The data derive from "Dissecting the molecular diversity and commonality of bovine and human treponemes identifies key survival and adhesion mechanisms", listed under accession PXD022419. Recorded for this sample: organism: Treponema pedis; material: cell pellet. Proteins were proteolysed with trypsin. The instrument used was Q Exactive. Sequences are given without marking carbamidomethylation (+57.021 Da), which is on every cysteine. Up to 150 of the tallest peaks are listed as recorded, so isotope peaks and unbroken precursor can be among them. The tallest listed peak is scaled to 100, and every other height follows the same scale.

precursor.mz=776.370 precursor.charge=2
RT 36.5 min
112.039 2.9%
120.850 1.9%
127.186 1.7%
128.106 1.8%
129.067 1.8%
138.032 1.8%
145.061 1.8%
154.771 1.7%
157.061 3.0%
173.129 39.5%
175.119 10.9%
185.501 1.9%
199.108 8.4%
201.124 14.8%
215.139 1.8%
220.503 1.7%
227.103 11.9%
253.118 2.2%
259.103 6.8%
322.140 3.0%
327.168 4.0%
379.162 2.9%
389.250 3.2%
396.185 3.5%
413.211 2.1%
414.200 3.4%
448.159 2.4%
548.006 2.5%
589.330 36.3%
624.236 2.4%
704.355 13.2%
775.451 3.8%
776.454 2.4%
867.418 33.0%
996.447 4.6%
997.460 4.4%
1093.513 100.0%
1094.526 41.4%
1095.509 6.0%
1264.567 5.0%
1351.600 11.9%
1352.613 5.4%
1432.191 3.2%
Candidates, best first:
1) SLSGNPEYDAETIR (very strong)
Modified residues: none
Elemental formula: C65H102N18O26
Backbone bonds with an ion: 9 of 13
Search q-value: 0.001
Protein match: Protease 2 (ptrB, S5ZKZ4)
Measured neutral mass: 1550.725 Da
Peptide ends: one end was not made by the enzyme
Peak identities:
y1 175.12
y3 389.25
y5 589.33
y6 704.36
y7 867.42
y8 996.45
y9 1093.51
y11 1264.57
y12 1351.60
b2 201.12
b4-H2O 327.17
a2 173.13
int(SG) 145.06
int(PE-CO) 199.11
int(TI) 215.14
int(PE) 227.10
int(SGN) 259.10
y12 iso1 1352.61